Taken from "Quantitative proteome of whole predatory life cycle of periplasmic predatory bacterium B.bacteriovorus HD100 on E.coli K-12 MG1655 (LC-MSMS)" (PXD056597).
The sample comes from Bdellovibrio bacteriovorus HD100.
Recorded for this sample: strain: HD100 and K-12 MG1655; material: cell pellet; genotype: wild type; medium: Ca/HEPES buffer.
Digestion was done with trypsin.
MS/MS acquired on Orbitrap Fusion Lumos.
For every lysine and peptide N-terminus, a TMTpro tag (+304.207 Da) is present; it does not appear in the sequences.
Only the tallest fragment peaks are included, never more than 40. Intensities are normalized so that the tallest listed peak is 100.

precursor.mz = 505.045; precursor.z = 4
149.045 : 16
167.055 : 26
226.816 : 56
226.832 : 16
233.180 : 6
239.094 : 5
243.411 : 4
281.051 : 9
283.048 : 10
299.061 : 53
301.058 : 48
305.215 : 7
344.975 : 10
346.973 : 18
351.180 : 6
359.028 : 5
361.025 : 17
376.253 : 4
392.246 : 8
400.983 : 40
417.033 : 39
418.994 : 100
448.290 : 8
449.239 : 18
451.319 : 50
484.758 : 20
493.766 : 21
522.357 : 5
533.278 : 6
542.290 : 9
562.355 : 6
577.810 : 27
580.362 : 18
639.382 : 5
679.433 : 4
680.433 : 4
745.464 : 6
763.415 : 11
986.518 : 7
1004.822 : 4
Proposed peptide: SHDGLTAPAIAVEK
Conf.: 99%
PTMs: only the fixed ones; Matched intensity: 28%; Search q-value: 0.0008; Source protein: Large ribosomal subunit protein bL32 (rpmF, Q6MLJ4); Protein positions: 18-31; Order not fixed by the main ion series: H2-G4, L5-A7, I10-A11
Fragment assignments:
305.22 tag ion
351.18 b4(2+)
392.25 b1
449.24 b6-H2O(2+)
451.32 y1
484.76 b7-H2O(2+)
493.77 b7(2+)
542.29 b8(2+)
562.36 y2-H2O
577.81 b9(2+)
580.36 y2
679.43 y3
986.52 b7